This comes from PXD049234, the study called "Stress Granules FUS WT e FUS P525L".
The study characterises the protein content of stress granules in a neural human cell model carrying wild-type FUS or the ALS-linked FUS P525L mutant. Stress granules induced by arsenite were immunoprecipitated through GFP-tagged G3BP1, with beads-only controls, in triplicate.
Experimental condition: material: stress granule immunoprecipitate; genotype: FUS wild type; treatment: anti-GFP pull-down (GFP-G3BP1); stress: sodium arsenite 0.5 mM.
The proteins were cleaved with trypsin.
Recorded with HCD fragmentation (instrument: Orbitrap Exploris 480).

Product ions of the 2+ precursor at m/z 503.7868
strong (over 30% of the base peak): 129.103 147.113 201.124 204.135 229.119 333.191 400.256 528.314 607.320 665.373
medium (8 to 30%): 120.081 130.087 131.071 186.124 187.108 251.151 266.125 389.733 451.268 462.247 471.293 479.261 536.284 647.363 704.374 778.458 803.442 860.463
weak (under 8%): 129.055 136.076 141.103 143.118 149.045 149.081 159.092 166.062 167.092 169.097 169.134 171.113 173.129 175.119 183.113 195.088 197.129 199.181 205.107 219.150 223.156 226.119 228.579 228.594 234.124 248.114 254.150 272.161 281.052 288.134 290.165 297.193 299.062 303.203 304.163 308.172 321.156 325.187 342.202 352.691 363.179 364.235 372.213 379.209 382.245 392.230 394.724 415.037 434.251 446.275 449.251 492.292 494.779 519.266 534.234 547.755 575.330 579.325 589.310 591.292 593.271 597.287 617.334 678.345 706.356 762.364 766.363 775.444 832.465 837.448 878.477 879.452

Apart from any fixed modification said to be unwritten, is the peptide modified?
No, there is none to report.

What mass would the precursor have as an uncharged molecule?
The neutral mass is 1005.559 Da, from (m/z − 1.00728) × 2.

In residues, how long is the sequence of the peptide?
Number of residues: 10.

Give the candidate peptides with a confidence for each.
DLIHGAPVGK (confidence 99%)

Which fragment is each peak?
  129.10 y1-18
  130.09 y1-17
  141.10 int. AP-28
  147.11 y1
  167.09 int. HG-28
  169.10 int. AP
  169.13 int. PV-28
  186.12 y2-18
  187.11 y2-17
  195.09 int. HG
  197.13 int. PV
  201.12 a2
  204.14 y2
  223.16 int. IH-28
  226.12 int. GAP
  229.12 b2
  251.15 int. IH
  254.15 int. PVG
  266.13 int. HGA
  303.20 y3
  304.16 b6^2+
  308.17 int. IHG
  325.19 int. GAPV
  333.19 y7^2+
  342.20 b3
  352.69 b7^2+
  363.18 int. HGAP
  364.24 int. LIH
  379.21 int. IHGA
  382.25 y4-18
  389.73 y8^2+
  400.26 y4
  446.28 y9^2+
  451.27 a4
  471.29 y5
  479.26 b4
  494.78 precursor-18^2+
  528.31 y6
  536.28 b5
  579.33 a6
  589.31 b6-18
  607.32 b6
  665.37 y7
  704.37 b7
  775.44 a8
  778.46 y8
  803.44 b8
  832.47 a9
  860.46 b9

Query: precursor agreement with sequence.
We calculate m/z 503.7876, so the error is -1.7 ppm.

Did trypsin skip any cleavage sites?
There are none.

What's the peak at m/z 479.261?
The ion observed at m/z 479.261 is b4. It represents the first 4 residues (DLIH), charge 1+.

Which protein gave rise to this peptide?
Structural maintenance of chromosomes protein 1A (SMC1A, Q14683), residues 63 to 72.